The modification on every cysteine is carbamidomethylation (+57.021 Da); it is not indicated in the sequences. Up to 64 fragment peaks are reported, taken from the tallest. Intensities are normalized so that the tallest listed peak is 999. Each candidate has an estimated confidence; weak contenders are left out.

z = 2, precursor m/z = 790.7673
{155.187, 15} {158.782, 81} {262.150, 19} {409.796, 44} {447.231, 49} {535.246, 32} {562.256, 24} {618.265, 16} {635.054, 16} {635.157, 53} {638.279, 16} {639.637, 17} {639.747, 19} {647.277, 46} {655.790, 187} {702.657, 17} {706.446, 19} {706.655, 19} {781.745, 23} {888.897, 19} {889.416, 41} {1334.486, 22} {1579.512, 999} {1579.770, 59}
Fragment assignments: nothing assigned
Likeliest peptide: no confident match
Observed mass: 1579.520 Da

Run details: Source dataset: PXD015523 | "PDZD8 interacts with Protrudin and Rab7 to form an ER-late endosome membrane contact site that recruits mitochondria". Taxonomy: Homo sapiens. Sample conditions: strain: HCT116; material: cells; treatment: DSP crosslinking; extract: immunoprecipitation, on-bead tryptic digest. The proteins had been digested by trypsin. The experiment used Q Exactive Plus as its mass spectrometer. Fragments with a clear isotope pattern were recalculated as singly charged ions.